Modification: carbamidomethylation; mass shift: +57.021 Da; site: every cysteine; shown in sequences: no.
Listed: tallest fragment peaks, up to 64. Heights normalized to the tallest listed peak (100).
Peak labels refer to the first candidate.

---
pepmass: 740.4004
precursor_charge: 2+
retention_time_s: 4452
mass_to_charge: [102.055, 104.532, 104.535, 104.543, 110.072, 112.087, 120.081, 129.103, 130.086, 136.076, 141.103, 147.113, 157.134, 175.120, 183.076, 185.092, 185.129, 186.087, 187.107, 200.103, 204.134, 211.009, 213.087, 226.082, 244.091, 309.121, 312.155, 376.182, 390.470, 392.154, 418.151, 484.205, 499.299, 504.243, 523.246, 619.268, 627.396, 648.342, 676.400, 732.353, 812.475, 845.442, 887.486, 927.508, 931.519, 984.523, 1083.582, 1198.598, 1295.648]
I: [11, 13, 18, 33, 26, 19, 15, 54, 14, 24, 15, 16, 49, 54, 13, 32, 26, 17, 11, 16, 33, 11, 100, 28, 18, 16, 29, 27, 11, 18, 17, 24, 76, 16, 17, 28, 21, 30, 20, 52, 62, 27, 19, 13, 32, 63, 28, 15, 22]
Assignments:
- 175.120: y1
- 499.299: y4
- 627.396: y5
- 812.475: y7
- 927.508: y8
- 984.523: y9
- 1083.582: y10
- 1198.598: y11
- 1295.648: y12
- 648.342: y12 2+
- 185.129: b2
- 157.134: a2
- 312.155: PDV internal
- 484.205: PDVGD internal
- 112.087: imm R-NH3
Match: ALPDVGDGQKPVQR
Certainty: firm
Next best: -
Share of listed intensity explained: 39%
Backbone bonds with an ion: 9 of 13
Species: Bordetella bronchiseptica
Precursor neutral mass: 1478.786 Da

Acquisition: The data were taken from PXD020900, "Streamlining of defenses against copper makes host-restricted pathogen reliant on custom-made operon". Sample: Bordetella bronchiseptica. Recorded for this sample: material: cells; medium: Stainer-Scholte medium. The proteins were cleaved with trypsin. Tandem mass spectra were obtained on Q Exactive.